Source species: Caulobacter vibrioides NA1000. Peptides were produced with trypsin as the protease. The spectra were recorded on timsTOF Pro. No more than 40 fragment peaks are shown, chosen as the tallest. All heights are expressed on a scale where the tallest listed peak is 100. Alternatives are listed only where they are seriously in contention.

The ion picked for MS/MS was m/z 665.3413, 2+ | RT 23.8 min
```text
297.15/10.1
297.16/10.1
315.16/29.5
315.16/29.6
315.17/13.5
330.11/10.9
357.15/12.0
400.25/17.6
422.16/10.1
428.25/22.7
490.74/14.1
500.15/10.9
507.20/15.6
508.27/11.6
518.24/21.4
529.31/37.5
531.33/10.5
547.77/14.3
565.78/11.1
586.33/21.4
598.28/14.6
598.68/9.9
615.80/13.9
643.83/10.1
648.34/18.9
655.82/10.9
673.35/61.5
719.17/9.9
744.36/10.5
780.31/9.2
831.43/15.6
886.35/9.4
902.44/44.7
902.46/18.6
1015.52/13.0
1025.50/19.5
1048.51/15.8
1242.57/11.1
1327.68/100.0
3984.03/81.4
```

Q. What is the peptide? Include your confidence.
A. VTNLNDSGPGSLR
Conf.: 99%
Close rivals: none found

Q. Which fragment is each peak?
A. 529.31 y5, 586.33 y6, 673.35 y7, 902.44 y9, 1015.52 y10, 508.27 y10(2+), 615.80 y12(2+), 315.16 b3, 428.25 b4, 744.36 b7, 297.16 b3-18, 400.25 a4

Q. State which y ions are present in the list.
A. y5, y6, y7, y9, y10 and y12.